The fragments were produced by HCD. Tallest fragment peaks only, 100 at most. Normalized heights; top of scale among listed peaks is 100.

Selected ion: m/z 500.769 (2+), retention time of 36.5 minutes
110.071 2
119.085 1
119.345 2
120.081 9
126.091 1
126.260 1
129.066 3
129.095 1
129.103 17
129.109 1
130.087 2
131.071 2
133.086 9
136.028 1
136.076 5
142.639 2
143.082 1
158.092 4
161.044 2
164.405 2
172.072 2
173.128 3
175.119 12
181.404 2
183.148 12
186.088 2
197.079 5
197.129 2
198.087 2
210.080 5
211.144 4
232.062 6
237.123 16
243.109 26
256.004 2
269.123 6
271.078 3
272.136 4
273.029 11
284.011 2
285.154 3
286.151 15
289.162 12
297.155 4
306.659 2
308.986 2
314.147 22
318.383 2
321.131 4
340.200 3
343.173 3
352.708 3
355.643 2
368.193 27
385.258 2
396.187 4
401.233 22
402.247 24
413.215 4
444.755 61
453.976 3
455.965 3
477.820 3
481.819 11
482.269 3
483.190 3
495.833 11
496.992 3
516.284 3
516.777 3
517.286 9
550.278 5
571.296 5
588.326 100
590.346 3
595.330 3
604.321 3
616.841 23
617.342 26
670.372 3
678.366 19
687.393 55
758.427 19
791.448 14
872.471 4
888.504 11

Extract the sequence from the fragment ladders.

Since the precursor at m/z 500.769 has charge 2+, its neutral mass is 999.523 Da.

y ladder, starting at 19.018 for water plus a proton, read from the C-terminus:
y1 175.119: +156.101 = R
y2 289.162: +114.043 = N
y3 402.247: +113.085 = L/I
y4 588.326: +186.079 = W
y5 687.393: +99.067 = V
y6 758.427: +71.034 = A
y7 872.471: +114.044 = N
Subtract the last y ion from the whole peptide (MH+): 128.06 = tentatively Q, or A + G, order unknown

b ladder as read from the N-terminus, with a proton (1.007) as the base:
b? 129.066: +128.059 = tentatively Q, or A + G, order unknown
b? 243.109: +114.043 = N
b? 314.147: +71.038 = A
b? 413.215: +99.068 = V

So far the sequence reads [128.059]NAVWLNR, with masses in place of the unread parts. L stands for leucine or isoleucine, which have the same mass.

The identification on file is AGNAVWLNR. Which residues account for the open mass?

AG accounts for the 128.059 gap (calc. 128.059).
The whole peptide comes to 999.525 Da, against 999.523 measured.

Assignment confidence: 99%
Annotated peaks: y1 +R (175.119), y2 +N (289.162), y3 +L (402.247), y4 +W (588.326), y5 +V (687.393), y6 +A (758.427), y7 +N (872.471), b2 +AG (129.066), b3 +N (243.109), b4 +A (314.147), b5 +V (413.215), y1-NH3 (158.092), y2-NH3 (272.136), y4-NH3 (571.296), y4-NH3++ (286.151), y5-NH3 (670.372), b5-NH3 (396.187), int GN (172.072), int NA (186.088), int NAV (285.154)